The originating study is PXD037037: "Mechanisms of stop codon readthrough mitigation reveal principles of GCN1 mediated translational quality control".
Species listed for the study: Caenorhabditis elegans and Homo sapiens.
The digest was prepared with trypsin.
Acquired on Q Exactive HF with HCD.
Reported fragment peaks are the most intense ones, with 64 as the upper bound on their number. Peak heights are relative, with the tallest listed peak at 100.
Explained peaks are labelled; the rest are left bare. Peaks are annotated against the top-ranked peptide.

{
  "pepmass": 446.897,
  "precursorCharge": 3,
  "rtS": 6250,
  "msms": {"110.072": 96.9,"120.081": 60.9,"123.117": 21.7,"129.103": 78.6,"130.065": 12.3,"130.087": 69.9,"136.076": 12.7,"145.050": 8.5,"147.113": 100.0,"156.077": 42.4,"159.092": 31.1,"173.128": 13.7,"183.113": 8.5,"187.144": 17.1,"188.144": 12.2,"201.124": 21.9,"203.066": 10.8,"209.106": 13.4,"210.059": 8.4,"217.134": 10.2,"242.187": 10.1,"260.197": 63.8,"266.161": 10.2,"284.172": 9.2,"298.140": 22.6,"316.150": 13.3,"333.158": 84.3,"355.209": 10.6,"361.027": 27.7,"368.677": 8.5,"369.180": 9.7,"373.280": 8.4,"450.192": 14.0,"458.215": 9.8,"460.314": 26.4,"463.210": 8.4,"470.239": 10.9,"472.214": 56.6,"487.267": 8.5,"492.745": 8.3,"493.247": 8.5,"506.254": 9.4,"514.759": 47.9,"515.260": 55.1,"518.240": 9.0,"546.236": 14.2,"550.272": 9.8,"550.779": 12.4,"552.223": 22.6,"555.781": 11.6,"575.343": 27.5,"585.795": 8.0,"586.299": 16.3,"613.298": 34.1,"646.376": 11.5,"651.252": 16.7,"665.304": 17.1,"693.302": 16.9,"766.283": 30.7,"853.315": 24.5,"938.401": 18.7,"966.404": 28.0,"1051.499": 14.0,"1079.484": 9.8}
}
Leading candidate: unknown
Observed mass: 1337.669 Da